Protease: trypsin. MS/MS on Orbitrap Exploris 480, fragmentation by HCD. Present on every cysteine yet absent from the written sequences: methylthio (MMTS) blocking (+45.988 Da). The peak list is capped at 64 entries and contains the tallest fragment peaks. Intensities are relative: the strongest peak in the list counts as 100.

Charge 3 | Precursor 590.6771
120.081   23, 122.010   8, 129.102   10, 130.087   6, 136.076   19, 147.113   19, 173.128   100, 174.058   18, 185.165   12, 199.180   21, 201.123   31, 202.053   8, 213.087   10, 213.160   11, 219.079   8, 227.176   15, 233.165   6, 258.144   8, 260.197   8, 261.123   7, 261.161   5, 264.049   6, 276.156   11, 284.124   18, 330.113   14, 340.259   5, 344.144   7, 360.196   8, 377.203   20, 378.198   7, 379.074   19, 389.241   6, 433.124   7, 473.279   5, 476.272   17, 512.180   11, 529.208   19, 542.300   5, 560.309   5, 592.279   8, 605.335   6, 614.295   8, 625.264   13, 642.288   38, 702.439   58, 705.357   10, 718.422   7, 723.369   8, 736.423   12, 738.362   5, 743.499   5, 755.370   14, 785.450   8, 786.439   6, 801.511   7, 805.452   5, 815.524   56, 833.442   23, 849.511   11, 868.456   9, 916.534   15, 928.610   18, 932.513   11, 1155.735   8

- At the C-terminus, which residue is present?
  K (lysine).

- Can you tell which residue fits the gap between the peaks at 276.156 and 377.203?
  The distance between the peaks is 101.047, which fits the residue mass of threonine (T), 101.048.

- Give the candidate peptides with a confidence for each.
  * SIPDAMNLILLLVTEK - near certain

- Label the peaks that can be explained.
  129.102 is y1-H2O, 130.087 is y1-NH3, 147.113 is y1, 173.128 is a2, 201.123 is b2, 258.144 is y2-H2O, 276.156 is y2, 284.124 is internal PDA, 340.259 is internal LIL, 377.203 is y3, 476.272 is y4, 529.208 is internal PDAMN, 642.288 is internal PDAMNL, 702.439 is y6, 785.450 is y14^2+, 815.524 is y7, 928.610 is y8, 1155.735 is y10